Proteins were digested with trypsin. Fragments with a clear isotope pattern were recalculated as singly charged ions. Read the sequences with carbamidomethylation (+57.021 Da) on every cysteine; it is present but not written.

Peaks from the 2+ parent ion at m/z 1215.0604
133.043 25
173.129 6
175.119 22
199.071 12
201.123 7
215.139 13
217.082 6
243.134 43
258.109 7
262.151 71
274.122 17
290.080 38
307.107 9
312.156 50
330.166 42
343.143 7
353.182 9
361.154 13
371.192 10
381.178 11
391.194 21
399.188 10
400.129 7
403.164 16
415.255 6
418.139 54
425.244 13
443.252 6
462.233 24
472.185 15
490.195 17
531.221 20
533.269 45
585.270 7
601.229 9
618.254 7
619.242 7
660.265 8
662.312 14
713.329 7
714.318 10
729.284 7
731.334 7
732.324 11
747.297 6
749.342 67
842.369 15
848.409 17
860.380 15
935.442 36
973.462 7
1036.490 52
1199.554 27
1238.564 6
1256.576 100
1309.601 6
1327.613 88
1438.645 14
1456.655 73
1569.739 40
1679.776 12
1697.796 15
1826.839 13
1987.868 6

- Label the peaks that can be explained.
    175.119 y1 +R
  262.151 y2 +S
  391.194 y3 +E
  462.233 y4 +A
  533.269 y5 +A
  662.312 y6 +E
  749.342 y7 +S
  848.409 y8 +V
  935.442 y9 +S
  1036.490 y10 +T
  1199.554 y11 +Y
  1256.576 y12 +G
  1327.613 y13 +A
  1456.655 y14 +E
  1569.739 y15 +L
  1697.796 y16 +Q
  1826.839 y17 +E
  243.134 b2 +IE
  330.166 b3 +S
  443.252 b4 +L
  732.324 b6 +CE
  860.380 b7 +Q
  973.462 b8 +L
  731.334 y7-H2O
  1238.564 y12-H2O
  1309.601 y13-H2O
  1438.645 y14-H2O
  1679.776 y16-H2O
  312.156 b3-H2O
  425.244 b4-H2O
  585.270 b5-H2O
  714.318 b6-H2O
  842.369 b7-H2O
  215.139 a2
  415.255 a4
  173.129 int SL-CO
  199.071 int ES-H2O
  201.123 int SL
  217.082 int ES
  258.109 int EQ
  274.122 int LC
  290.080 int CE
  343.143 int SLC-H2O
  353.182 int EQL-H2O
  361.154 int SLC
  371.192 int EQL
  400.129 int CEQ-H2O
  403.164 int LCE
  418.139 int CEQ
  490.195 int ESLC
  531.221 int LCEQ
  133.043 immonium C(cam)

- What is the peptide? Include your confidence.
  IESLCEQLEAGYTSVSEAAESR
Probability: 99%
Alternatives: none in contention